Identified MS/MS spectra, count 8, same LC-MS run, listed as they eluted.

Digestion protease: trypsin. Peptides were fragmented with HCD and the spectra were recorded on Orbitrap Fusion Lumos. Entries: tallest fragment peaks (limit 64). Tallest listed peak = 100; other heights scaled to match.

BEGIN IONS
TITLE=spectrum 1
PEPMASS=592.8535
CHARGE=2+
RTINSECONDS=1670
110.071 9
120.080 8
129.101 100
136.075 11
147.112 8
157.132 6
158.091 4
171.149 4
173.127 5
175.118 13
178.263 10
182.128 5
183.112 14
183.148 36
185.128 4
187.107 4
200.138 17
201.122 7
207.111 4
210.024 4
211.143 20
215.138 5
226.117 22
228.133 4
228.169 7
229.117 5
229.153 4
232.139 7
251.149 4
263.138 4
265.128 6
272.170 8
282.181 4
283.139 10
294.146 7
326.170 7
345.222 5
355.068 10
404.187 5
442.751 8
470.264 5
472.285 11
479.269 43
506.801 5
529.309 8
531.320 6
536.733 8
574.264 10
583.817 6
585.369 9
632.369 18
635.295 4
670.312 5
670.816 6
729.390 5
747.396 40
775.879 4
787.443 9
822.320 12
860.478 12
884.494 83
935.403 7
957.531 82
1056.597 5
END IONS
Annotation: y1-NH3 (158.091), y1 (175.118), b2-NH3 (211.143), b2 (228.169), y2 (232.139), int PID (326.170), y3 (345.222), y9-H2O²⁺ (470.264), y9²⁺ (479.269), y5 (531.320), y6 (632.369), y7-H2O (729.390), y7 (747.396), y8 (860.478), y9 (957.531), y10 (1056.597)
Interpretation: KVPIDTSVLGR
Confidence: confident, 99%
Alternative assignments: nothing close
Bonds covered: 9 of 10; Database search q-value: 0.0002; Residues the ladder does not order: S7-V8

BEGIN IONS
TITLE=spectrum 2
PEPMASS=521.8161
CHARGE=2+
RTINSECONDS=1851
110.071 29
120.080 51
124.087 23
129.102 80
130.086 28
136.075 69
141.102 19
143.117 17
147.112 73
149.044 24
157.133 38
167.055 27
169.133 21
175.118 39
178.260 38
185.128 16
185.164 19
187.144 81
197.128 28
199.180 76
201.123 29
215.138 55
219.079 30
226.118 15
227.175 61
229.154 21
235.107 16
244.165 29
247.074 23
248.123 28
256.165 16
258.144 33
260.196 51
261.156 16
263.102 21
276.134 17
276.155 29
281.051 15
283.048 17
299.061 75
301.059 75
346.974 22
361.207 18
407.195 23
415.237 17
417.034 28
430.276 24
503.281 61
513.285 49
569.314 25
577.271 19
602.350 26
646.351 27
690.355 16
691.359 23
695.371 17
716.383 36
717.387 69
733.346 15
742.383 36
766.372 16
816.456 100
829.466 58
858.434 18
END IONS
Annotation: y1 (175.118), a2 (199.180), b2 (227.175), y4 (430.276), y6 (646.351), y7 (717.387), y8 (816.456)
Interpretation: ILVATDIAAR
Confidence: confident, 99%
Alternative assignments: nothing close
Bonds covered: 5 of 9; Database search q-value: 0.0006; Residues the ladder does not order: T5-D6, I7-A9

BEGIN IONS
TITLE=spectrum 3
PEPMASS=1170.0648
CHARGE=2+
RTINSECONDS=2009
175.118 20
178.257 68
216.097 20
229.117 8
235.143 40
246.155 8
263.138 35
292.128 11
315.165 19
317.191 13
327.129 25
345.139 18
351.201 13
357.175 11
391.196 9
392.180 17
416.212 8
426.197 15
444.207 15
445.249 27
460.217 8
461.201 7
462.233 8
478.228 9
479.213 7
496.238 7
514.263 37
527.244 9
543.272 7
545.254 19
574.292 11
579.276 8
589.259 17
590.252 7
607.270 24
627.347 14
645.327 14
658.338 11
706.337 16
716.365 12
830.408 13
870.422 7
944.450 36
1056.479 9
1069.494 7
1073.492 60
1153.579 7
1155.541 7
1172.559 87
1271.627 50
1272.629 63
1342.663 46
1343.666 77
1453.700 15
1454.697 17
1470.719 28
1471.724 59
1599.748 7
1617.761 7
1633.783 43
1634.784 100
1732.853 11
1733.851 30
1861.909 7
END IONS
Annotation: y1 (175.118), int SQ (216.097), int VE (229.117), a2 (235.143), y2 (246.155), b2 (263.138), int YQ (292.128), int SQV (315.165), y3 (317.191), int ESQ-H2O (327.129), int ESQ (345.139), int QVY (391.196), b3 (392.180), int VESQ (444.207), y4 (445.249), b4-H2O (461.201), int VYQA (462.233), int SQVY (478.228), b4 (479.213), y5 (574.292), a5 (579.276), b5-H2O (589.259), b5 (607.270), y6 (645.327), b6 (706.337), y7 (716.365), y8 (830.408), y9 (944.450), y10 (1073.492), y11-NH3 (1155.541), y11 (1172.559), y12 (1271.627), y12 M+1 (1272.629), y13 (1342.663), y14-NH3 (1453.700), y14-NH3 M+1 (1454.697), y14 (1470.719), y15 (1633.783), y16 (1732.853)
Interpretation: YVESQVYQAVVENNAAEQAAR
Confidence: confident, 99%
Alternative assignments: nothing close
Bonds covered: 19 of 20; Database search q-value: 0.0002; Residues the ladder does not order: Y1-V2

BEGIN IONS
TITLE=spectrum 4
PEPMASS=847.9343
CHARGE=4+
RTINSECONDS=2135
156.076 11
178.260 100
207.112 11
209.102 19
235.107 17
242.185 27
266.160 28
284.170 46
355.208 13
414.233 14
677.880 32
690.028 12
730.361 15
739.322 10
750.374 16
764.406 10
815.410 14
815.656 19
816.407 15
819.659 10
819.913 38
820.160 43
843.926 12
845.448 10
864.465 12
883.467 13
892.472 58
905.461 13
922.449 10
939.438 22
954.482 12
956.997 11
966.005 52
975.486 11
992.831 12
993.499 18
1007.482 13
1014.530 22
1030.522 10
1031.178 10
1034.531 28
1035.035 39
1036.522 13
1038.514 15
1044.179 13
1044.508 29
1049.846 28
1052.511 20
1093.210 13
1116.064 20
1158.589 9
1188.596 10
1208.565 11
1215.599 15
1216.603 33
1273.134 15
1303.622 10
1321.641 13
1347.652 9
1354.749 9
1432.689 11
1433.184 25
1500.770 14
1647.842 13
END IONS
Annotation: int AH (209.102), b2 (242.185), y2-H2O (266.160), y2 (284.170), y3 (355.208), b4 (414.233), y13²⁺ (677.880), y20³⁺ (690.028), y31⁴⁺ (819.659), b8 (845.448), y18-H2O²⁺ (883.467), y18²⁺ (892.472), y26³⁺ (905.461), y27³⁺ (954.482), y19-H2O²⁺ (956.997), y19²⁺ (966.005), y10 (1014.530), b10 (1030.522), y20²⁺ (1034.531), y20²⁺ M+1 (1035.035), y30³⁺ (1049.846), y21²⁺ (1116.064), b11 (1158.589), b12 (1321.641), y13 (1354.749)
Interpretation: IKGDNFGLNAQYHFGTVGDALRPYVSGGVAHK
Confidence: probable, 90%
Alternative assignments: nothing close
Bonds covered: 15 of 31; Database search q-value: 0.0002; Residues the ladder does not order: G3-D4, G7-L8, N9-A10, G15-D19, A20-R22, P23-V29, H31-K32

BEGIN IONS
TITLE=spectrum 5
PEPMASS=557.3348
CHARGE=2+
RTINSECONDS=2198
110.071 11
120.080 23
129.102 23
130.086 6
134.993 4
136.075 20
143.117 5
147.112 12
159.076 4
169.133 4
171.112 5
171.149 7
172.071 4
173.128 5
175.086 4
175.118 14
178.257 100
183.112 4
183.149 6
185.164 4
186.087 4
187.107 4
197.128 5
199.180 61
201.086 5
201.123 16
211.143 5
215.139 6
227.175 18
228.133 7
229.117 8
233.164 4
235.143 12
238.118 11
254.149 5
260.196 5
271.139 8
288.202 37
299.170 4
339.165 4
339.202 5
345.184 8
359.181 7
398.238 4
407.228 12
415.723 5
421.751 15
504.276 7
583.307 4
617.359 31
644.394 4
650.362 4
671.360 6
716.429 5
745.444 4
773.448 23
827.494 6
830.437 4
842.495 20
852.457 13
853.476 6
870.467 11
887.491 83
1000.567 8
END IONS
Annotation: y1 (175.118), a2 (199.180), b2 (227.175), int NGV (271.139), y2 (288.202), b4 (398.238), y4 (504.276), y5 (617.359), y6 (716.429), y7 (773.448), y8-NH3 (870.467), y8 (887.491), y9 (1000.567)
Interpretation: IINGVLTDLR
Confidence: confident, 99%
Alternative assignments: nothing close
Bonds covered: 8 of 9; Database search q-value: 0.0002; Residues the ladder does not order: T7-D8

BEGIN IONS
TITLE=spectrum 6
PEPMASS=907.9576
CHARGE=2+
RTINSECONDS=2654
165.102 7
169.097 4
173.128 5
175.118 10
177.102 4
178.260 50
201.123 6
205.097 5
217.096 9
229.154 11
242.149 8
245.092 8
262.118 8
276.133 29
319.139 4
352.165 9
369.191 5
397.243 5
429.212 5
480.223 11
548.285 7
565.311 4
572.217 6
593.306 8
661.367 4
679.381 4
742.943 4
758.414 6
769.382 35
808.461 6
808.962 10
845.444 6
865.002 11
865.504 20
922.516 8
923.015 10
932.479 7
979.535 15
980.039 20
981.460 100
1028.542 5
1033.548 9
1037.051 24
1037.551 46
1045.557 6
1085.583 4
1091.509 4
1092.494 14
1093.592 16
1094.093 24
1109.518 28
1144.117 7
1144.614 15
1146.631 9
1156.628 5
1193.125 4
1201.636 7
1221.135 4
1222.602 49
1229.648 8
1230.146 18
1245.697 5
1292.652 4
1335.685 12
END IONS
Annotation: y1 (175.118), a2 (177.102), b2 (205.097), b3 (352.165), b4 (480.223), a5 (565.311), b5 (593.306), y7 (769.382), y9 (981.460), y10-H2O (1091.509), y10-NH3 (1092.494), y10 (1109.518), y11 (1222.602), y12 (1335.685)
Interpretation: GFFQILQPDGTTAYTR
Confidence: confident, 99%
Alternative assignments: nothing close
Bonds covered: 8 of 15; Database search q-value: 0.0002; Residues the ladder does not order: G1-F2, P8-D9, G10-T15

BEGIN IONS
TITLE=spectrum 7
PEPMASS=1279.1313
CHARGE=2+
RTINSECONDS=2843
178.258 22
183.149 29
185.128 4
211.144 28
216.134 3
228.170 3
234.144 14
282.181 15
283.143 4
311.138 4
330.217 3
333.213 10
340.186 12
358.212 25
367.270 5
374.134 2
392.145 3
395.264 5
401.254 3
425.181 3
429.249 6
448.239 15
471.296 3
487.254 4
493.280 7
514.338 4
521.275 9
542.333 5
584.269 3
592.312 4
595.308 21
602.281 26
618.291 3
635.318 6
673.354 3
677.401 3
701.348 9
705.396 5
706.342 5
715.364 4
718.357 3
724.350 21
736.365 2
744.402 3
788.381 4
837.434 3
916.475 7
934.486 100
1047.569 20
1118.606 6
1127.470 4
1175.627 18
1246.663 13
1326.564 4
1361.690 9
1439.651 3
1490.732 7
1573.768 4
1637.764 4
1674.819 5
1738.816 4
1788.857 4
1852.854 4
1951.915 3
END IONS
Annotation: int PI-CO (183.149), b2 (185.128), int PI (211.144), y2-H2O (216.134), y2 (234.144), b3 (282.181), int FY-CO (283.143), int FY (311.138), y3 (333.213), int PIE (340.186), int PIF (358.212), a4 (367.270), int EFD-H2O (374.134), int EFD (392.145), b4 (395.264), int FYN (425.181), int APIF (429.249), y4 (448.239), int PIEF (487.254), a5 (514.338), int PIFY (521.275), b5 (542.333), y5 (595.308), int PIEFD (602.281), int PIFYN (635.318), a6 (677.401), int PIEFDV (701.348), b6 (705.396), y6-H2O (706.342), y6 (724.350), int PIFYNT (736.365), y7 (837.434), y8-H2O (916.475), y8 (934.486), y9 (1047.569), y10 (1118.606), y11 (1175.627), y12 (1246.663), y13 (1361.690), b13 (1439.651), y14 (1490.732), y15-CH4SO (1573.768), y15 (1637.764), y16-CH4SO (1674.819), y16 (1738.816), y17-CH4SO (1788.857), y17 (1852.854), y18-CH4SO (1951.915)
Interpretation: IAPIFYNTM[Oxidation]EDAGALPIEFDVSK
Confidence: confident, 99%
Alternative assignments: nothing close
Bonds covered: 20 of 22; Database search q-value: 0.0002; Residues the ladder does not order: I1-A2, S22-K23

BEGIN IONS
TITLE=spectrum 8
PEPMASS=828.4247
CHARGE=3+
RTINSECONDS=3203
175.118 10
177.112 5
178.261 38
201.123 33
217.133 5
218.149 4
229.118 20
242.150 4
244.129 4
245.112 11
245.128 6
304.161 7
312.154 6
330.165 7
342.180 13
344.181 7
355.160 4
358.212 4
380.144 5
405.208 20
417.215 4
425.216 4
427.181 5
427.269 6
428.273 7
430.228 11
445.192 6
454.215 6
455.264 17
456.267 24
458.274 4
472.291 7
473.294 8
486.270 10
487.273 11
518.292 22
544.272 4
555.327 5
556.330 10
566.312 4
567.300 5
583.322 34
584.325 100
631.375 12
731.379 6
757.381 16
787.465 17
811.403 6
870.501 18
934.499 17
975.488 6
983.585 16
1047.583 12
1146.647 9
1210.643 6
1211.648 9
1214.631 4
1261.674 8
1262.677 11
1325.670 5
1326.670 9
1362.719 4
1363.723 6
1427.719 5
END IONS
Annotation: a2 (201.123), y2 (218.149), b2 (229.118), b3-H2O (312.154), b3 (330.165), y4 (430.228), y5 (544.272), y8 (757.381), y10 (975.488), b12 (1214.631)
Interpretation: VETFSQIAPLAGFFFAGGVNPDAK
Confidence: probable, 90%
Alternative assignments: nothing close
Bonds covered: 8 of 23; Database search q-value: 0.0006; Residues the ladder does not order: V1-E2, F4-G12, F15-A16, G17-V19, P21-D22, A23-K24